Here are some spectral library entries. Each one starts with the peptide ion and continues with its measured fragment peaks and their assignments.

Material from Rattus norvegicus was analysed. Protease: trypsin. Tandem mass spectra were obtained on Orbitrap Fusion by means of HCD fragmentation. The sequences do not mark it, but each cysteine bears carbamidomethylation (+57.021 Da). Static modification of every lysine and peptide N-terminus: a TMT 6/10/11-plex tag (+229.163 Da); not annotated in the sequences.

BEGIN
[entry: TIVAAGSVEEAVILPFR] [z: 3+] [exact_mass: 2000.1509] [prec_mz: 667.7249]
* 120.08 -> 121 <immonium F>
* 136.08 -> 48
* 141.10 -> 41
* 143.12 -> 42
* 155.08 -> 29
* 158.09 -> 56 <y1-NH3>
* 159.09 -> 163
* 159.11 -> 74
* 170.06 -> 34
* 173.15 -> 34
* 175.12 -> 257 <y1>
* 181.60 -> 111
* 183.15 -> 41
* 185.17 -> 73 <IV-CO internal>
* 187.09 -> 38
* 190.10 -> 34
* 195.08 -> 29
* 198.09 -> 101
* 198.12 -> 42
* 199.18 -> 33
* 201.09 -> 43 <EA internal>
* 201.12 -> 64 <VE-CO internal>
* 213.16 -> 32 <IV internal>
* 217.13 -> 142 <PF-CO internal>
* 229.12 -> 114 <VE internal>
* 230.17 -> 275 <cleaved tag>
* 231.10 -> 50 <EE-CO internal>
* 239.11 -> 30
* 240.10 -> 31
* 241.08 -> 126 <EE-H2O internal>
* 245.13 -> 74 <PF internal>
* 248.18 -> 101
* 259.09 -> 196 <EE internal>
* 262.16 -> 79
* 284.20 -> 45 <IVA internal>
* 300.16 -> 52 <EAV internal>
* 305.16 -> 94 <y2-NH3>
* 307.71 -> 100
* 312.12 -> 71 <EEA-H2O internal>
* 322.19 -> 46 <y2>
* 330.13 -> 67 <EEA internal>
* 331.22 -> 249 <b1>
* 343.23 -> 253
* 343.26 -> 65
* 358.16 -> 43 <VEE internal>
* 359.21 -> 54
* 365.24 -> 33
* 371.74 -> 157
* 376.28 -> 106
* 392.25 -> 33
* 401.23 -> 33 <y3-H2O>
* 401.26 -> 40
* 402.21 -> 478 <y3-NH3>
* 402.29 -> 34
* 406.25 -> 266
* 412.28 -> 34
* 415.25 -> 115
* 416.31 -> 47 <a2>
* 419.24 -> 584 <y3>
* 429.20 -> 50 <VEEA internal>
* 430.29 -> 198
* 441.79 -> 156
* 444.30 -> 353 <b2>
* 455.78 -> 249
* 473.33 -> 32
* 483.77 -> 53
* 515.30 -> 127 <y4-NH3>
* 515.38 -> 60 <a3>
* 520.30 -> 41
* 529.31 -> 45
* 532.33 -> 440 <y4>
* 543.37 -> 635 <b3>
* 546.85 -> 31
* 547.80 -> 36
* 597.33 -> 37
* 614.41 -> 999 <b4>
* 643.36 -> 34
* 645.41 -> 720 <y5>
* 659.38 -> 38
* 685.45 -> 378 <b5>
* 742.47 -> 552 <b6>
* 744.48 -> 458 <y6>
* 771.42 -> 33
* 801.51 -> 119 <a7>
* 810.49 -> 45
* 811.49 -> 883 <b7-H2O>
* 815.52 -> 412 <y7>
* 829.50 -> 725 <b7>
* 900.57 -> 29 <a8>
* 910.56 -> 167 <b8-H2O>
* 926.55 -> 56 <y8-H2O>
* 928.57 -> 136 <b8>
* 944.56 -> 277 <y8>
* 1055.59 -> 54 <y9-H2O>
* 1057.61 -> 143 <b9>
* 1073.60 -> 309 <y9>
* 1172.67 -> 36 <y10>
* 1186.66 -> 55 <b10>
* 1257.69 -> 47 <b11>
* 1316.73 -> 29 <y12>
END
Confidence: 99%

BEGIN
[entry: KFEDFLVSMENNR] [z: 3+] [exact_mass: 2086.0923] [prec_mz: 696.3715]
* 120.08 -> 42 <immonium F>
* 143.08 -> 20
* 158.09 -> 35 <y1-NH3>
* 173.15 -> 17
* 175.12 -> 87 <y1>
* 176.16 -> 12
* 186.15 -> 11
* 188.16 -> 13
* 191.08 -> 25 <SM-CO internal>
* 219.08 -> 11 <SM internal>
* 226.08 -> 14
* 230.17 -> 175 <cleaved tag>
* 233.16 -> 15 <FL-CO internal>
* 235.11 -> 14
* 238.08 -> 11
* 247.20 -> 27
* 248.18 -> 25
* 255.11 -> 21
* 261.09 -> 11 <ME internal>
* 261.16 -> 10 <FL internal>
* 272.14 -> 50 <y2-NH3>
* 280.22 -> 73
* 289.16 -> 26 <y2>
* 294.22 -> 61 <b1^2>
* 341.23 -> 14
* 348.12 -> 18 <SME internal>
* 352.13 -> 22
* 353.76 -> 45
* 367.75 -> 19 <b2^2>
* 369.15 -> 25
* 376.28 -> 17
* 386.18 -> 46 <y3-NH3>
* 392.15 -> 14 <FED internal>
* 403.21 -> 91 <y3>
* 418.28 -> 84
* 420.15 -> 11
* 429.30 -> 26
* 432.27 -> 93 <b3^2>
* 432.31 -> 17
* 433.31 -> 18
* 440.79 -> 15
* 453.79 -> 118
* 463.16 -> 12
* 480.18 -> 11
* 480.78 -> 13 <b4-H2O^2>
* 489.29 -> 74
* 489.79 -> 999 <b4^2>
* 515.22 -> 15 <y4-NH3>
* 532.25 -> 41 <y4>
* 548.82 -> 15
* 549.32 -> 119
* 559.43 -> 11 <a1>
* 562.83 -> 24
* 563.32 -> 330 <b5^2>
* 587.43 -> 23 <b1>
* 605.37 -> 11
* 605.87 -> 121
* 610.86 -> 11 <b6-H2O^2>
* 619.37 -> 19
* 619.86 -> 261 <b6^2>
* 655.40 -> 26
* 663.29 -> 41 <y5>
* 669.40 -> 99 <b7^2>
* 690.37 -> 15 <parent-H2O^3>
* 699.46 -> 18
* 703.91 -> 103 <b8-H2O^2>
* 712.91 -> 74 <b8^2>
* 733.29 -> 20 <y6-NH3>
* 749.40 -> 12
* 750.32 -> 200 <y6>
* 770.50 -> 23
* 820.44 -> 43
* 823.45 -> 34
* 824.45 -> 36
* 849.39 -> 147 <y7>
* 929.47 -> 19
* 956.48 -> 21
* 957.99 -> 21
* 962.47 -> 72 <y8>
* 964.99 -> 60
* 971.52 -> 10
* 978.57 -> 92 <b4>
* 1026.61 -> 11
* 1080.59 -> 12
* 1084.60 -> 10
* 1092.52 -> 12 <y9-NH3>
* 1097.64 -> 18 <a5>
* 1109.54 -> 167 <y9>
* 1125.64 -> 38 <b5>
* 1224.57 -> 40 <y10>
* 1238.72 -> 21 <b6>
* 1353.61 -> 23 <y11>
* 1500.68 -> 43 <y12>
END
Confidence: 99%

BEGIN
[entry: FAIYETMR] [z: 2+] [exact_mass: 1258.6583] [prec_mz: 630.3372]
* 120.08 -> 123 <immonium F>
* 136.08 -> 244 <immonium Y>
* 156.12 -> 24
* 157.10 -> 77
* 157.13 -> 62
* 158.09 -> 131 <y1-NH3>
* 173.15 -> 48
* 174.07 -> 53
* 175.12 -> 341 <y1>
* 176.16 -> 44
* 186.15 -> 78
* 188.16 -> 108
* 190.09 -> 28
* 191.12 -> 44
* 195.12 -> 37
* 197.13 -> 35
* 205.10 -> 81
* 213.09 -> 25
* 219.11 -> 50
* 223.12 -> 40
* 230.17 -> 999 <cleaved tag>
* 233.10 -> 36
* 248.18 -> 202
* 249.10 -> 27
* 249.16 -> 55
* 265.12 -> 51
* 267.11 -> 46
* 273.21 -> 89
* 277.15 -> 30
* 287.18 -> 28
* 289.13 -> 99 <y2-NH3>
* 290.15 -> 46
* 291.15 -> 28
* 293.11 -> 115
* 293.16 -> 49
* 294.16 -> 62
* 301.21 -> 122
* 306.16 -> 58 <y2>
* 315.26 -> 49
* 333.22 -> 118
* 343.25 -> 59
* 347.22 -> 65
* 349.24 -> 138 <a1>
* 361.21 -> 93
* 363.18 -> 35
* 365.24 -> 280
* 376.15 -> 66 <YET-H2O internal>
* 376.28 -> 52
* 377.24 -> 297 <b1>
* 379.25 -> 37
* 390.18 -> 56 <y3-NH3>
* 394.16 -> 63 <YET internal>
* 401.75 -> 261
* 407.21 -> 160 <y3>
* 415.75 -> 203
* 420.28 -> 108 <a2>
* 448.28 -> 504 <b2>
* 464.27 -> 37
* 466.27 -> 167
* 471.31 -> 26
* 480.27 -> 194
* 488.79 -> 77
* 502.30 -> 66
* 529.32 -> 25
* 530.30 -> 81
* 533.37 -> 110 <a3>
* 535.31 -> 56
* 536.25 -> 34 <y4>
* 538.32 -> 37
* 544.30 -> 99
* 559.33 -> 47
* 561.36 -> 477 <b3>
* 577.34 -> 28
* 586.85 -> 27
* 605.33 -> 73
* 644.37 -> 56
* 647.38 -> 36
* 648.38 -> 44
* 672.37 -> 38
* 675.38 -> 30
* 676.37 -> 27
* 682.29 -> 30 <y5-NH3>
* 693.43 -> 49
* 696.43 -> 50 <a4>
* 699.31 -> 58 <y5>
* 724.42 -> 189 <b4>
* 801.41 -> 33
* 802.50 -> 29
* 804.42 -> 24
* 812.40 -> 42 <y6>
* 825.47 -> 56 <a5>
* 853.47 -> 165 <b5>
* 883.43 -> 99 <y7>
* 936.50 -> 30 <b6-H2O>
* 954.51 -> 30 <b6>
* 1030.50 -> 53
* 1101.54 -> 96
* 1102.54 -> 123
* 1104.55 -> 75
* 1105.55 -> 109
END
Confidence: 99%

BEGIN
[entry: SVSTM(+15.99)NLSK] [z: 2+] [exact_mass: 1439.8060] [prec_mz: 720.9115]
* 155.13 -> 21
* 158.09 -> 30
* 173.15 -> 55
* 175.12 -> 39
* 175.16 -> 41
* 176.16 -> 61
* 181.60 -> 149
* 186.15 -> 51
* 188.16 -> 95
* 203.10 -> 24
* 212.66 -> 21
* 217.77 -> 22
* 230.17 -> 886 <cleaved tag>
* 240.42 -> 20
* 247.20 -> 22
* 248.18 -> 83
* 260.20 -> 25
* 273.21 -> 27
* 274.52 -> 21
* 281.02 -> 21
* 287.23 -> 22
* 289.21 -> 199 <a1>
* 294.11 -> 22
* 299.19 -> 36
* 301.24 -> 28
* 313.21 -> 63
* 315.93 -> 22
* 317.20 -> 460 <b1>
* 365.24 -> 27
* 370.27 -> 27
* 372.28 -> 53
* 376.28 -> 303 <y1>
* 378.91 -> 24
* 388.28 -> 410 <a2>
* 398.26 -> 40 <b2-H2O>
* 398.30 -> 29
* 407.04 -> 21
* 416.19 -> 37
* 416.27 -> 257 <b2>
* 422.96 -> 23
* 452.74 -> 22
* 459.31 -> 105
* 463.31 -> 250 <y2>
* 475.31 -> 70 <a3>
* 503.30 -> 178 <b3>
* 513.32 -> 24
* 517.32 -> 118
* 520.33 -> 40
* 541.32 -> 49
* 575.29 -> 36
* 576.36 -> 128 <a4>
* 576.39 -> 116 <y3>
* 579.32 -> 37
* 586.34 -> 91 <b4-H2O>
* 586.37 -> 28
* 604.35 -> 167 <b4>
* 604.81 -> 30
* 621.83 -> 52
* 629.30 -> 25
* 639.38 -> 23
* 653.39 -> 218
* 656.87 -> 377
* 666.90 -> 37
* 673.91 -> 27
* 679.91 -> 65
* 680.40 -> 33
* 687.39 -> 98 <b5-CH4SO>
* 688.91 -> 999 <parent-CH4SO^2>
* 689.37 -> 27
* 690.43 -> 150 <y4>
* 713.40 -> 63
* 730.39 -> 46
* 747.46 -> 400
* 751.39 -> 28 <b5>
* 755.39 -> 25
* 771.41 -> 56
* 773.43 -> 41
* 773.47 -> 94 <y5-CH4SO>
* 798.51 -> 25
* 801.43 -> 224 <b6-CH4SO>
* 809.48 -> 31
* 874.52 -> 95 <y6-CH4SO>
* 886.52 -> 61
* 887.44 -> 35
* 914.52 -> 96 <b7-CH4SO>
* 961.55 -> 159 <y7-CH4SO>
* 1000.53 -> 27
* 1001.55 -> 63 <b8-CH4SO>
* 1060.62 -> 75 <y8-CH4SO>
* 1147.65 -> 92
* 1154.60 -> 47
* 1157.60 -> 49
* 1158.60 -> 56
* 1201.68 -> 36
* 1204.68 -> 36
* 1218.69 -> 185
* 1219.69 -> 223
* 1221.70 -> 126
* 1222.70 -> 136
* 1505.29 -> 35
END
Confidence: 99%